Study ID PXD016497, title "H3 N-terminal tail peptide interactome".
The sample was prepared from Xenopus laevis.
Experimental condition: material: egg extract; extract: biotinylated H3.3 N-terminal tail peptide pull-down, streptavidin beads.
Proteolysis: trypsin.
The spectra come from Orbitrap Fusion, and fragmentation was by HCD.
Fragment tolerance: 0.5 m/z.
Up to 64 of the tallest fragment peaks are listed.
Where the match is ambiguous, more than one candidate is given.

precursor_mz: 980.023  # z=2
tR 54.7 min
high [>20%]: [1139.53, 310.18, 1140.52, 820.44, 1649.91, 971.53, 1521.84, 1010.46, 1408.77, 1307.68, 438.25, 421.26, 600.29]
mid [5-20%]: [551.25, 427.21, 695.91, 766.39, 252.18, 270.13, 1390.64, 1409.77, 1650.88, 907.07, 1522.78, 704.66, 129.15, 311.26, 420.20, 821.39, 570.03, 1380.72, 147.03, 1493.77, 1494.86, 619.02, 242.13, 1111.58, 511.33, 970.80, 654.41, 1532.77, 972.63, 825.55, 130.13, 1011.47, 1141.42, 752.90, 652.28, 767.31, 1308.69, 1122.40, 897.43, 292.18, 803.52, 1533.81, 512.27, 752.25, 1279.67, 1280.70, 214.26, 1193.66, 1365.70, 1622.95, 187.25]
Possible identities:
- VNGRPLEMIEPATLQYK [99%]
PTMs: none; Elemental formula: C87H143N23O26S; Calculated monoisotopic mass: 1958.0295 Da; Explained intensity: 74%; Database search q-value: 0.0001; Neutral mass: 1958.031 Da; Order taken from the database: V1-N2, G3-R4, P5-E7
Peak labels: 1139.53 (b10), 310.18 (y2), 1140.52 (b10 M+1), 820.44 (y7), 1649.91 (b15), 1521.84 (b14), 1010.46 (b9), 1408.77 (b13), 1307.68 (b12), 438.25 (y3), 421.26 (y3-17), 551.25 (y4), 427.21 (b4), 766.39 (b7), 1390.64 (b13-18), 1409.77 (b13 M+1), 1650.88 (b15 M+1), 907.07 (b16^2), 1522.78 (b14 M+1), 129.15 (y1-18), 420.20 (y3-18), 821.39 (y7 M+1), 1380.72 (a13), 147.03 (y1), 1493.77 (a14), 619.02 (b11^2), 1111.58 (a10), 654.41 (b12^2), 1532.77 (y13), 825.55 (b15^2), 1011.47 (b9 M+1), 652.28 (y5), 767.31 (b7 M+1), 1308.69 (b12 M+1), 897.43 (b8), 292.18 (y2-18), 803.52 (y7-17), 1533.81 (y13 M+1), 1279.67 (a12), 214.26 (b2), 1193.66 (y10)